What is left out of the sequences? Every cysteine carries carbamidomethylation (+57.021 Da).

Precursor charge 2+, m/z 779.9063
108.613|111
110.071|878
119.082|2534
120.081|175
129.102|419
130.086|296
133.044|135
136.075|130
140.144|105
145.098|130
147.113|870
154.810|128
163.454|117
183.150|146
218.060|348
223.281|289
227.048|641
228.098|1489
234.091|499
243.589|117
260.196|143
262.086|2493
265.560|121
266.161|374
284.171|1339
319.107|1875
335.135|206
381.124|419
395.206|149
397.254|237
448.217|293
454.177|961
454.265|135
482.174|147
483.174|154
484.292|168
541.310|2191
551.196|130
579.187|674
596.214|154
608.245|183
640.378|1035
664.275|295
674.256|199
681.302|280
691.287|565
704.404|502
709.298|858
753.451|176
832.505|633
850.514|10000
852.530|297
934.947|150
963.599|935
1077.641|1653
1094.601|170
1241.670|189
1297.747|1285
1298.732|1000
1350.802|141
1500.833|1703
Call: TCGYNLPIVGSLHK
Match probability: 99%
Alternative assignments: none close
Mods: only the fixed ones; Elemental formula: C69H111N19O20S; Bond coverage: 11 of 13; Source protein: Radical SAM domain protein (NVIE_027250, A0A060HU99); Position in protein: 333-346
Labelled peaks:
108.613|111 unknown
110.071|878 imm. H
119.082|2534 unknown
120.081|175 unknown
129.102|419 y1-18
130.086|296 y1-17
133.044|135 imm. C(cam)
136.075|130 imm. Y
140.144|105 unknown
145.098|130 unknown
147.113|870 y1
154.810|128 unknown
163.454|117 unknown
183.150|146 unknown
218.060|348 int CG
223.281|289 unknown
227.048|641 unknown
228.098|1489 unknown
234.091|499 a2
243.589|117 unknown
260.196|143 unknown
262.086|2493 b2
265.560|121 unknown
266.161|374 y2-18
284.171|1339 y2
319.107|1875 b3
335.135|206 int GYN
381.124|419 int CGY
395.206|149 int GSLH
397.254|237 y3
448.217|293 int GYNL
454.177|961 a4
454.265|135 int PIVGS
482.174|147 b4
483.174|154 unknown
484.292|168 y4
541.310|2191 y5
551.196|130 unknown
579.187|674 b5-17
596.214|154 b5
608.245|183 unknown
640.378|1035 y6
664.275|295 unknown
674.256|199 unknown
681.302|280 a6
691.287|565 b6-18
704.404|502 unknown
709.298|858 b6
753.451|176 unknown
832.505|633 y8-18
850.514|10000 y8
852.530|297 unknown
934.947|150 unknown
963.599|935 y9
1077.641|1653 y10
1094.601|170 unknown
1241.670|189 unknown
1297.747|1285 unknown
1298.732|1000 unknown
1350.802|141 unknown
1500.833|1703 unknown

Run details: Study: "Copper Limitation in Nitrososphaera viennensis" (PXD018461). Source organism: Nitrososphaera viennensis EN76. Sample details: strain: EN76; material: cells; treatment: copper limitation (TETA chelator); time: 13 days; extract: TRIzol protein extract. The peptides result from digestion with trypsin. The instrument used was Q Exactive Plus. Multiply charged fragments may be listed at their singly charged m/z, since the data were charge-deconvoluted.